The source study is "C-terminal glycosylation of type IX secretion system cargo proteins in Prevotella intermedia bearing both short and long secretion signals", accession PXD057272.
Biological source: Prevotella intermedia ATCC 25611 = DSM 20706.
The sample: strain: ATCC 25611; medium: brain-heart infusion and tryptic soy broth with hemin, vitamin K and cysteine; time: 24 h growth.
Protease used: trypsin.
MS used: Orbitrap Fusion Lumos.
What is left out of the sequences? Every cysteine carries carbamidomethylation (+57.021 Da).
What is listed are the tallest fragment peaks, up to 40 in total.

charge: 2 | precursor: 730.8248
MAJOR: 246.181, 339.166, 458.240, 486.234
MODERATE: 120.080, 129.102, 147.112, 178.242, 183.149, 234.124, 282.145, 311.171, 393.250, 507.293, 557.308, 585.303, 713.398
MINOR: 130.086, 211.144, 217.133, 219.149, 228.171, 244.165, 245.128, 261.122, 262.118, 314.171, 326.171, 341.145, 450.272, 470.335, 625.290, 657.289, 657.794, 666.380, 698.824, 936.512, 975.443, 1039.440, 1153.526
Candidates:
1) FPLDM[Oxidation]FSDM[Oxidation]TPK, 0.90
Elemental formula: C65H97N13O21S2
Calculated mass: 1459.6363 Da
Bond coverage: 4 of 11
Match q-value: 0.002
Observed mass: 1459.635 Da
Peak assignments: 120.080 -> immonium F; 147.112 -> y1; 129.102 -> y1-18; 245.128 -> b2; 244.165 -> y2; 217.133 -> a2; 657.794 -> y11^2 iso1; 625.290 -> y11-64^2; 1039.440 -> y9-64; 130.086 -> y1-17; 657.289 -> y11^2; 698.824 -> precursor-64^2